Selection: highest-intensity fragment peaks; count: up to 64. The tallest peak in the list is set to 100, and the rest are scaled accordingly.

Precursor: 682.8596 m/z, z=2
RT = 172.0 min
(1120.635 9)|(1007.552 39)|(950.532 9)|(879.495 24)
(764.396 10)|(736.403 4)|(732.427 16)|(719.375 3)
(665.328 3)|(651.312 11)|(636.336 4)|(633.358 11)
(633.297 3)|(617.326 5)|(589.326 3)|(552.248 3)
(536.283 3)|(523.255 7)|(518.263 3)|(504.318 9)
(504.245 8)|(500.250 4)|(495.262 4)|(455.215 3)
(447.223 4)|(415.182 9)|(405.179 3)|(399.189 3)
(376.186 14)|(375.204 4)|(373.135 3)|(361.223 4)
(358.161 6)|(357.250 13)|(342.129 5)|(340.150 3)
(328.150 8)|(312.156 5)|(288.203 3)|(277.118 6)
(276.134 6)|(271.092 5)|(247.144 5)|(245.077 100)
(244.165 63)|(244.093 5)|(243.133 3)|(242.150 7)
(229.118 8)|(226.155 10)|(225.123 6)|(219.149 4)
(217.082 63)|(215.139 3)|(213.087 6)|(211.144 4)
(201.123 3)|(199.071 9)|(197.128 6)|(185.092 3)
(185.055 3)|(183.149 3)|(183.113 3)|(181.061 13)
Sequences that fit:
- DELGAFVEFLPK: 99%
PTMs: none
Elemental formula: C65H97N13O19
Share of listed intensity explained: 75%
Cleavages seen: 9 of 11
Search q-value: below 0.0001
Fragment ions:
(1120.635 9) = y10|(1007.552 39) = y9|(950.532 9) = y8|(879.495 24) = y7
(764.396 10) = unassigned|(736.403 4) = unassigned|(732.427 16) = y6|(719.375 3) = unassigned
(665.328 3) = unassigned|(651.312 11) = unassigned|(636.336 4) = unassigned|(633.358 11) = y5
(633.297 3) = unassigned|(617.326 5) = unassigned|(589.326 3) = unassigned|(552.248 3) = unassigned
(536.283 3) = unassigned|(523.255 7) = FVEF internal|(518.263 3) = unassigned|(504.318 9) = y4
(504.245 8) = unassigned|(500.250 4) = unassigned|(495.262 4) = unassigned|(455.215 3) = unassigned
(447.223 4) = AFVE internal|(415.182 9) = b4|(405.179 3) = unassigned|(399.189 3) = unassigned
(376.186 14) = FVE internal|(375.204 4) = GAFV internal|(373.135 3) = unassigned|(361.223 4) = unassigned
(358.161 6) = b3|(357.250 13) = y3|(342.129 5) = unassigned|(340.150 3) = b3-H2O
(328.150 8) = unassigned|(312.156 5) = unassigned|(288.203 3) = unassigned|(277.118 6) = EF internal
(276.134 6) = GAF internal|(271.092 5) = unassigned|(247.144 5) = FV internal|(245.077 100) = b2
(244.165 63) = y2|(244.093 5) = unassigned|(243.133 3) = EL internal|(242.150 7) = LGA internal
(229.118 8) = VE internal|(226.155 10) = y2-H2O|(225.123 6) = EL-H2O internal|(219.149 4) = FV-CO internal
(217.082 63) = a2|(215.139 3) = EL-CO internal|(213.087 6) = unassigned|(211.144 4) = LP internal
(201.123 3) = VE-CO internal|(199.071 9) = unassigned|(197.128 6) = unassigned|(185.092 3) = unassigned
(185.055 3) = unassigned|(183.149 3) = LP-CO internal|(183.113 3) = unassigned|(181.061 13) = unassigned

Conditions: The specimen is from Chlorobaculum tepidum TLS. Recorded for this sample: material: whole cell lysate; time: 20 hours post incubation. The protease here was trypsin. Fragmentation technique: HCD.